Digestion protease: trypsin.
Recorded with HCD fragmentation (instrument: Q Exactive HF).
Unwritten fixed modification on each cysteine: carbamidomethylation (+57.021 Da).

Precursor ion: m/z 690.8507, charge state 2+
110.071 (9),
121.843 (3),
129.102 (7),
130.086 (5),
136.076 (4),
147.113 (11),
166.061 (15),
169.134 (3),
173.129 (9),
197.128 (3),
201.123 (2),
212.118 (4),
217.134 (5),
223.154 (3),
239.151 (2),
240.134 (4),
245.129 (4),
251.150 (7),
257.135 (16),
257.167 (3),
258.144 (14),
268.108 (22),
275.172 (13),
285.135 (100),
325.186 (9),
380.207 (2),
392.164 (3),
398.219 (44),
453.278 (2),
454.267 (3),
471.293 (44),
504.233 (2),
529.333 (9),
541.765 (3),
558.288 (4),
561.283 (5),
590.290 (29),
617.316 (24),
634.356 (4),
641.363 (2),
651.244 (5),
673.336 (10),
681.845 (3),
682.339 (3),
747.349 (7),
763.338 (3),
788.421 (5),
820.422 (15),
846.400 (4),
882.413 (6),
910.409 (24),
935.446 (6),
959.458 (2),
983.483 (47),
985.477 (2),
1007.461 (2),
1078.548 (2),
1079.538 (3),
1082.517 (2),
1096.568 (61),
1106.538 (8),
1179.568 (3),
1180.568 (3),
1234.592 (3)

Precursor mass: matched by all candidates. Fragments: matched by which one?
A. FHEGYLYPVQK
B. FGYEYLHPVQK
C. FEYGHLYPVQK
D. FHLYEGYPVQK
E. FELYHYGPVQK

It's D: FHLYEGYPVQK.

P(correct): 0.99
Annotated peaks: [(147.113, "y1"), (275.172, "y2"), (471.293, "y4"), (634.356, "y5"), (820.422, "y7"), (983.483, "y8"), (1096.568, "y9"), (617.316, "y10^2"), (285.135, "b2"), (398.219, "b3"), (561.283, "b4"), (747.349, "b6"), (910.409, "b7"), (1007.461, "b8"), (504.233, "b8^2"), (1106.538, "b9"), (1234.592, "b10"), (129.102, "y1-H2O"), (130.086, "y1-NH3"), (258.144, "y2-NH3"), (454.267, "y4-NH3"), (1078.548, "y9-H2O"), (1079.538, "y9-NH3"), (380.207, "b3-H2O"), (882.413, "a7"), (681.845, "precursor-H2O^2"), (682.339, "precursor-NH3^2"), (169.134, "int PV-CO"), (197.128, "int PV"), (223.154, "int HL-CO"), (251.150, "int HL"), (325.186, "int PVQ"), (110.071, "immonium H"), (136.076, "immonium Y")]